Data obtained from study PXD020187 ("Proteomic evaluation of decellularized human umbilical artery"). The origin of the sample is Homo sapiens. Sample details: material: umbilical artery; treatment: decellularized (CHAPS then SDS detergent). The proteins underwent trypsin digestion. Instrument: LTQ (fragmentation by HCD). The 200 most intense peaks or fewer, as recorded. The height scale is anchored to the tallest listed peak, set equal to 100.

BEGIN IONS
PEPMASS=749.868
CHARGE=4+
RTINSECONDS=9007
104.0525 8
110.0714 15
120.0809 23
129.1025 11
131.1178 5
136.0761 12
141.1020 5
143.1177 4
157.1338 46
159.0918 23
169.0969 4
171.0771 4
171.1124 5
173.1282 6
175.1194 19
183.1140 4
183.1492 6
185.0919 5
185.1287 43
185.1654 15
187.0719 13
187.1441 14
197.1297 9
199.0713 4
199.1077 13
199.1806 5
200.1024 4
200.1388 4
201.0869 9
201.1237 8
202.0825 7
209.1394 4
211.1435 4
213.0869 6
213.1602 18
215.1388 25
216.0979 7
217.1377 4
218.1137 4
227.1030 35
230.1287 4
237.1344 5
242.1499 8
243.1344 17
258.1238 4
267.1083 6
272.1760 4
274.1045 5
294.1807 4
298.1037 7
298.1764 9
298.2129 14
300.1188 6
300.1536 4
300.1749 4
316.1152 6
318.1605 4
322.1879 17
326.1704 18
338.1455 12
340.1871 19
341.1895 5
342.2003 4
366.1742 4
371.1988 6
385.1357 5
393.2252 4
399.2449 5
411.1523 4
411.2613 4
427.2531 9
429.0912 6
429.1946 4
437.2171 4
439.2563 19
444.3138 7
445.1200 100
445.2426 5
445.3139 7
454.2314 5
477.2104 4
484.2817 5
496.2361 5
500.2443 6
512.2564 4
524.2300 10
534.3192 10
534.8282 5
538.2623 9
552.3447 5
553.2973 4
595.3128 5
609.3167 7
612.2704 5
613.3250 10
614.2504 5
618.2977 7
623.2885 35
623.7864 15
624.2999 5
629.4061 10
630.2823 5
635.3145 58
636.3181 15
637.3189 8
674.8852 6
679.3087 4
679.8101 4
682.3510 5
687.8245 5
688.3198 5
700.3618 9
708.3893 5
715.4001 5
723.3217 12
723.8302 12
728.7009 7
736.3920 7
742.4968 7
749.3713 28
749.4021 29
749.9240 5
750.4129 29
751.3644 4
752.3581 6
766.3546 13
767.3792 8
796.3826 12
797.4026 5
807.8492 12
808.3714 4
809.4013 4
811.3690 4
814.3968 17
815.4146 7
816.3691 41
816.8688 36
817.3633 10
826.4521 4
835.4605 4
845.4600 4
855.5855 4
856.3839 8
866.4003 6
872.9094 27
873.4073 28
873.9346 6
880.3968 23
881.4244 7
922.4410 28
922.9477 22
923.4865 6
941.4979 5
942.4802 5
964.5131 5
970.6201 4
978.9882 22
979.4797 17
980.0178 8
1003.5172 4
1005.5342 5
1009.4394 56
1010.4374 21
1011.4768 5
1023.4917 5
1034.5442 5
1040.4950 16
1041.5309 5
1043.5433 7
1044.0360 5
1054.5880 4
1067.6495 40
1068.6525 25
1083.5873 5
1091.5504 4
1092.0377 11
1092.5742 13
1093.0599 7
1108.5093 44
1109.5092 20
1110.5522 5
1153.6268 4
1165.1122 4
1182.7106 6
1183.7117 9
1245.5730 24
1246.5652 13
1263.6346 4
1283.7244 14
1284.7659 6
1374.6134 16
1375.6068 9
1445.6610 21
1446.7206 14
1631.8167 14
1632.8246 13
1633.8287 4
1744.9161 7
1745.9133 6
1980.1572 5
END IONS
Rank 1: ALLEGESNPEIVIWAEHVENMPSEFR (confidence 0.99)
Modifications: none | Share of listed intensity explained: 58% | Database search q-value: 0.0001 | Protein match: Synemin (SYNM, O15061) | Residues: 313-338 | Organism: Homo sapiens | Measured neutral mass: 2995.443 Da | Order not shown by the fragments: A1-L2, P9-E10, S23-E24
Annotation: 104.0525 [M immonium] | 110.0714 [H immonium] | 120.0809 [F immonium] | 157.1338 [a2] | 159.0918 [W immonium] | 175.1194 [y1] | 185.0919 [internal-PS] | 185.1287 [b2] | 185.1654 [internal-IV-CO] | 187.0719 [internal-EG] | 199.1077 [internal-PE-CO] | 201.0869 [internal-AE] | 202.0825 [internal-SN] | 209.1394 [internal-HV-CO] | 213.1602 [internal-IV] | 215.1388 [internal-LE-CO] | 227.1030 [internal-PE] | 230.1287 [internal-WA-CO] | 237.1344 [internal-HV] | 243.1344 [internal-LE] | 258.1238 [internal-WA] | 267.1083 [internal-EH] | 272.1760 [internal-IW-CO] | 274.1045 [internal-GES] | 298.1037 [internal-EGE-H2O] | 298.2129 [b3] | 300.1536 [internal-LEG] | 300.1749 [internal-IW] | 316.1152 [internal-EGE] | 318.1605 [y5++] | 322.1879 [y2] | 338.1455 [internal-AEH] | 340.1871 [internal-PEI] | 341.1895 [internal-PEI 13C] | 342.2003 [internal-EIV] | 366.1742 [internal-EHV] | 399.2449 [internal-VIW] | 427.2531 [b4] | 429.1946 [internal-LEGE] | 437.2171 [internal-AEHV] | 439.2563 [internal-PEIV] | 454.2314 [internal-NPEI] | 484.2817 [b5] | 500.2443 [internal-IWAE] | 524.2300 [internal-WAEH] | 538.2623 [y4] | 552.3447 [internal-PEIVI] | 595.3128 [b6-H2O] | 613.3250 [b6] | 618.2977 [y5-NH3] | 623.2885 [y10++] | 623.7864 [y10++ 13C] | 635.3145 [y5] | 636.3181 [y5 13C] | 637.3189 [y5 13C2] | 682.3510 [b7-H2O] | 700.3618 [b7] | 723.3217 [y12++] | 723.8302 [y12++ 13C] | 766.3546 [y6] | 796.3826 [b8-H2O] | 807.8492 [y13-NH3++] | 814.3968 [b8] | 816.3691 [y13++] | 816.8688 [y13++ 13C] | 817.3633 [y13++ 13C2] | 872.9094 [y14++] | 873.4073 [y14++ 13C] | 880.3968 [y7] | 922.4410 [y15++] | 922.9477 [y15++ 13C] | 978.9882 [y16++] | 979.4797 [y16++ 13C] | 1009.4394 [y8] | 1010.4374 [y8 13C] | 1040.4950 [b10] | 1092.0377 [y18++] | 1108.5093 [y9] | 1109.5092 [y9 13C] | 1245.5730 [y10] | 1246.5652 [y10 13C] | 1374.6134 [y11] | 1375.6068 [y11 13C] | 1445.6610 [y12]